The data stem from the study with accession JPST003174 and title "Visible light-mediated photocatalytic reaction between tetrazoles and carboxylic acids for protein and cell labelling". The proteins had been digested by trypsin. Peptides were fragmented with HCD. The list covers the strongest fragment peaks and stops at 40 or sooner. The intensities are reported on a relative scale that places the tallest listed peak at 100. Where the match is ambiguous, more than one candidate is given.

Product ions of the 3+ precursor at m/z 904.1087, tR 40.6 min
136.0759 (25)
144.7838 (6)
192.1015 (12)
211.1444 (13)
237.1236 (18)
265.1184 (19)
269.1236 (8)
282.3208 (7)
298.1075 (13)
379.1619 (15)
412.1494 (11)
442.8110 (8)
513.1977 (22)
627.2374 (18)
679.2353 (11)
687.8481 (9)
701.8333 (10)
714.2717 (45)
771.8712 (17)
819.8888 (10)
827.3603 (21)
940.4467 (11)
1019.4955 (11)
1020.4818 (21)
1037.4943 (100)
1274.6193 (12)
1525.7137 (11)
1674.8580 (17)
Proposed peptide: YTNANTPDRLQQASLPLLSNTNC(+47.98)K (confidence 0.90)
PTMs: trioxidation on C23
Monoisotopic mass: 2709.3028 Da
Mass error: +0.5 ppm
Measured neutral mass: 2709.304 Da
Labelled peaks:
136.0759 imm Y
211.1444 int LP
237.1236 a2
265.1184 b2
298.1075 y2
379.1619 b3
412.1494 y3
513.1977 y4
627.2374 y5
701.8333 b12^2
714.2717 y6
771.8712 b14-H2O^2
827.3603 y7
940.4467 y8
1037.4943 y9
1274.6193 b11